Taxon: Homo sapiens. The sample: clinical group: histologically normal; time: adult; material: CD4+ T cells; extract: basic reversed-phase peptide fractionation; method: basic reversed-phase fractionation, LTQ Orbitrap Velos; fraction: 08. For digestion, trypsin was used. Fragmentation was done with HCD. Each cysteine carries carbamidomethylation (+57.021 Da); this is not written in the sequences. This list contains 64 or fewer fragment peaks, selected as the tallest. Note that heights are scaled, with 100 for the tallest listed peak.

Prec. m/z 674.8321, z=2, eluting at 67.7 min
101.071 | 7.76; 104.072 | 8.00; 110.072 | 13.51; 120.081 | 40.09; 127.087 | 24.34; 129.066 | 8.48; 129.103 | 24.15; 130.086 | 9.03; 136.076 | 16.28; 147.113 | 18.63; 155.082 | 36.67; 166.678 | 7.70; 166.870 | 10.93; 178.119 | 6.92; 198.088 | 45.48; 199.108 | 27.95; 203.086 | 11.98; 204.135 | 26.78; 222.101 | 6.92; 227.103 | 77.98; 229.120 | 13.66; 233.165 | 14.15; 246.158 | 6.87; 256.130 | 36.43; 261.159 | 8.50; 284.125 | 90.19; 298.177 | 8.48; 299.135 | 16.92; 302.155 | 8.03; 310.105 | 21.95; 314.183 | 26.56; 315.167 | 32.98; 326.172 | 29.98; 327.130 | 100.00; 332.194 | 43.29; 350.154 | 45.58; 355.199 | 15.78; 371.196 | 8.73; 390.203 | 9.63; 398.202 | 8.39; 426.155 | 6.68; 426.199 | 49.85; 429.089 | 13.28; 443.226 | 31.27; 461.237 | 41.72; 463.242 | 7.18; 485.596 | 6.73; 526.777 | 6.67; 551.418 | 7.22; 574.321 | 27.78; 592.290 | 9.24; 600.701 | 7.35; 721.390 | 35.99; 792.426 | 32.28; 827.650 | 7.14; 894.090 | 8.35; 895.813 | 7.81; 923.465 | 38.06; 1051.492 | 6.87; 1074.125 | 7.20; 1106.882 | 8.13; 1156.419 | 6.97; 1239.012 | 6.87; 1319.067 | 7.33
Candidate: [Carbamyl]-GPEVMAFIEQGK, probability 99%
Calculated monoisotopic mass: 1347.6493 Da | Species: Homo sapiens | Precursor neutral mass: 1347.650 Da | Order not fixed by the main ion series: G1-P2
Peak annotations: imm(Q) = 101.071 | imm(F) = 120.081 | y1-H2O = 129.103 | y1-NH3 = 130.086 | y1 = 147.113 | b2 = 198.088 | PE-CO internal = 199.108 | MA internal = 203.086 | y2 = 204.135 | PE internal = 227.103 | EV internal = 229.120 | FI-CO internal = 233.165 | FI internal = 261.159 | a3 = 299.135 | VMA internal = 302.155 | y3-H2O = 314.183 | y3-NH3 = 315.167 | PEV internal = 326.172 | b3 = 327.130 | y3 = 332.194 | MAF internal = 350.154 | IEQ internal = 371.196 | FIE internal = 390.203 | a4 = 398.202 | b4 = 426.199 | y4-H2O = 443.226 | y4 = 461.237 | MAFI internal = 463.242 | y5 = 574.321 | y6 = 721.390 | y7 = 792.426 | y8 = 923.465